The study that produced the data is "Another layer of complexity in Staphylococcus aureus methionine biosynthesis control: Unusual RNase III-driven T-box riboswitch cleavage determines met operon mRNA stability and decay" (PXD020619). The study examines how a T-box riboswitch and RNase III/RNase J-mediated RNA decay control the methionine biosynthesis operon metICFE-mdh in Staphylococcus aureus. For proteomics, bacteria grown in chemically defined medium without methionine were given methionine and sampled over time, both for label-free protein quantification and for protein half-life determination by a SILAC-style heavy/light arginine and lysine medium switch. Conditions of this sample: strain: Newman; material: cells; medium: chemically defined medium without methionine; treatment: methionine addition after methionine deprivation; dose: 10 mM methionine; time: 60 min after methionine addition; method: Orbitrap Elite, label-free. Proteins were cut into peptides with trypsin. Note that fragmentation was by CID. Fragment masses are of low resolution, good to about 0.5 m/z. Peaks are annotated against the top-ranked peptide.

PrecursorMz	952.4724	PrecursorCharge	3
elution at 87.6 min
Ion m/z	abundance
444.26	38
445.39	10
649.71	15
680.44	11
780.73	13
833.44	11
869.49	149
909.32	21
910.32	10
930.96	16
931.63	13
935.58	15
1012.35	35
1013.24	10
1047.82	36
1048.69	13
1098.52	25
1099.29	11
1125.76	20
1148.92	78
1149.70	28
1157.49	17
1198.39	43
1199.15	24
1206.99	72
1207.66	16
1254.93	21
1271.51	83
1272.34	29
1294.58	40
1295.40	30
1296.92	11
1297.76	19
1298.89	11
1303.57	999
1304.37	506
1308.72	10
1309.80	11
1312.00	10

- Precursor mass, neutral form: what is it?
  Evaluating 3 × (m/z − 1.00728) gives 2854.395 Da.

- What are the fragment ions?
  444.26	y4
1125.76	y10
1012.35	y18^2
1047.82	y19^2 +A
1303.57	y24^2
869.49	y24^3
1206.99	b22^2
445.39	y4+i

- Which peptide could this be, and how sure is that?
  LHPLVTTAYNADFDGDQM(ox)AVHVPLSK
P(correct): 0.99

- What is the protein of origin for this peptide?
  DNA-directed RNA polymerase subunit beta' (rpoC, P0C1T4), residues 438 to 463; it is shared, with other genes numbering 2.

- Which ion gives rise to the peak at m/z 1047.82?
  m/z 1047.82 is identified as y19^2, representing the last 19 residues (AYNADFDGDQMAVHVPLSK), charge 2+.